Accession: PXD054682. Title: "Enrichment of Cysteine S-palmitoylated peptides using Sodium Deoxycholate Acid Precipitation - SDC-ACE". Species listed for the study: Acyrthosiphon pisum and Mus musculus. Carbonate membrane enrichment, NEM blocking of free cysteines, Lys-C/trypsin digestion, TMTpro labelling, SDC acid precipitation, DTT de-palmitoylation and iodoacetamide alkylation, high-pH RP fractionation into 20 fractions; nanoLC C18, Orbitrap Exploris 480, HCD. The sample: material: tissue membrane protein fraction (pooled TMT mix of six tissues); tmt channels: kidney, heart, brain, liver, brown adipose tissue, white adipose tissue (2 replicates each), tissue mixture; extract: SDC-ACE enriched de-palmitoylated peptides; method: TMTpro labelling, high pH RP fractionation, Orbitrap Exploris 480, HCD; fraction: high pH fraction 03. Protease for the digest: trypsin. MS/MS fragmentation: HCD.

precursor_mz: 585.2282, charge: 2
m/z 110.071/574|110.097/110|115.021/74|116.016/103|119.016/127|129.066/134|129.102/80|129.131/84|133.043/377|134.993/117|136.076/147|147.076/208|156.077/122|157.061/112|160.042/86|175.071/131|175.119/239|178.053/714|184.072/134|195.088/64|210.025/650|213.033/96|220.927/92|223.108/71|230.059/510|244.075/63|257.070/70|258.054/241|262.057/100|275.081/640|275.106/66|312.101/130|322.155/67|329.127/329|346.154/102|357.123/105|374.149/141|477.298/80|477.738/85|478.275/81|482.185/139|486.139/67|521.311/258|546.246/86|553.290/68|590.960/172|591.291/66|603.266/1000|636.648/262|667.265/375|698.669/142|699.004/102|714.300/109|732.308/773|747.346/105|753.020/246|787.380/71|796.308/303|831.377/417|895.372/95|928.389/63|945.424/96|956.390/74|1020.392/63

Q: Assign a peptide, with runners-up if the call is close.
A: C(+57.02)NVEGQC(+57.02)M(+15.99)R
Confidence: almost certain

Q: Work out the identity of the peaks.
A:
m/z 133.043: a1
m/z 175.119: y1
m/z 257.070: b2-H2O
m/z 258.054: b2-NH3
m/z 275.081: b2
m/z 322.155: y2
m/z 346.154: a3
m/z 357.123: b3-NH3
m/z 374.149: b3
m/z 482.185: y3
m/z 546.246: y4-CH4SO
m/z 603.266: y5-CH4SO
m/z 667.265: y5
m/z 732.308: y6-CH4SO
m/z 796.308: y6
m/z 831.377: y7-CH4SO
m/z 895.372: y7
m/z 945.424: y8-CH4SO

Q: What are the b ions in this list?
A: b2 and b3.

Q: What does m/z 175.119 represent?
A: What appears at m/z 175.119 is y1, namely the last residue (R), charge 1+.

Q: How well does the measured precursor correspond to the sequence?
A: The m/z should be 585.2285 in theory, so the error is -0.4 ppm.